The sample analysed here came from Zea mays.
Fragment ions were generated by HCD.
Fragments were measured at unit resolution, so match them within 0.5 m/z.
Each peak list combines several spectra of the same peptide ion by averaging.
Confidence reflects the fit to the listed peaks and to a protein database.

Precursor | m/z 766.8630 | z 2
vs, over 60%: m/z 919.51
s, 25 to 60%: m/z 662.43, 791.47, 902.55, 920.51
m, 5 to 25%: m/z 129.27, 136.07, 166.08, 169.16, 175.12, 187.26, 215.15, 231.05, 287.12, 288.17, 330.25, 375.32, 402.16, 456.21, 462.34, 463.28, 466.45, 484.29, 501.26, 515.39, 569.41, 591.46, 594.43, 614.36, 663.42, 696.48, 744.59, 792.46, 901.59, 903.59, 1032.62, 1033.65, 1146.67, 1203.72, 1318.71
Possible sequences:
* VDDGNIQEAESSLR (firm)
Monoisotopic mass: 1531.7114 Da
Intensity explained: 75%
Order not shown by the fragments: V1-D2, S12-L13
Fragment annotation: y8 919.51, y7 791.47, y6 662.43, y8-17 902.55, y8 iso1 920.51, y9 1032.62, b5-17 484.29, y4 462.34, y5 591.46, y1 175.12, y7 iso1 792.46, y8-18 901.59, b5 501.26, b2 215.15, y11 1203.72, y10 1146.67, y8-17 iso1 903.59, y3 375.32, y9 iso1 1033.65, b3 330.25, b6 614.36, y6 iso1 663.42, y4 iso1 463.28, y12 1318.71, a2 187.26